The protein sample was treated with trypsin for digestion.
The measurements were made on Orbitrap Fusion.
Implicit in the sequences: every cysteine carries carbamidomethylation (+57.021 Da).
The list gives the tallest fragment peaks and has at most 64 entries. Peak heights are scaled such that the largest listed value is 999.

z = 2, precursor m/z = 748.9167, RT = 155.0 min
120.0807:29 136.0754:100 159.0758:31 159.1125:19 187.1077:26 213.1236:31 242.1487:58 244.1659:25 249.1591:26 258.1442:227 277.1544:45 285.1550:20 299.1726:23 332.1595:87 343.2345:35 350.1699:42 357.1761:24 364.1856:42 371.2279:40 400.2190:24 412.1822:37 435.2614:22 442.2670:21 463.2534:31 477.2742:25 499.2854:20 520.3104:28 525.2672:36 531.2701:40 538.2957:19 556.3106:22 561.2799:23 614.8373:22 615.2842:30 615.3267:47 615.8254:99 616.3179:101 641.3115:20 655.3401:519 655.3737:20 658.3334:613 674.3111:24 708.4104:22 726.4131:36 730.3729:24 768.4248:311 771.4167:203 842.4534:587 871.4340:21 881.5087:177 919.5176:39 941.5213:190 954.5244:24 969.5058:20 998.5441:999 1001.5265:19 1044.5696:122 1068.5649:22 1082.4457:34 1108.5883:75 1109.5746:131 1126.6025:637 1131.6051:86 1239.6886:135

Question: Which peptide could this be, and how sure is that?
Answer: TGVIQGVALPGMTPR
Probability correct: 99%

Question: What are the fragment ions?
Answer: b2 = 159.0758 | IQ internal = 242.1487 | b3 = 258.1442 | QGV internal = 285.1550 | IQG internal = 299.1726 | a4 = 343.2345 | b4 = 371.2279 | b5 = 499.2854 | b6-H2O = 538.2957 | b6 = 556.3106 | y5 = 561.2799 | y6-NH3 = 641.3115 | b7 = 655.3737 | y6 = 658.3334 | b8 = 726.4131 | y7 = 771.4167 | y8 = 842.4534 | b10-NH3 = 919.5176 | y9 = 941.5213 | y10 = 998.5441 | y11-H2O = 1108.5883 | y11-NH3 = 1109.5746 | y11 = 1126.6025 | y12 = 1239.6886

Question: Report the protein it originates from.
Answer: PRTRC system protein E (CYJ22_05825, A0A2I1HZL2), residues 81 to 95 (other genes whose proteins hold it: 2).

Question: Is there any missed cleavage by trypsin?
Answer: No missed cleavages.

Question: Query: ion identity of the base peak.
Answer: Peak at m/z 998.5441, assigned y10: the last 10 residues (GVALPGMTPR), charge 1+.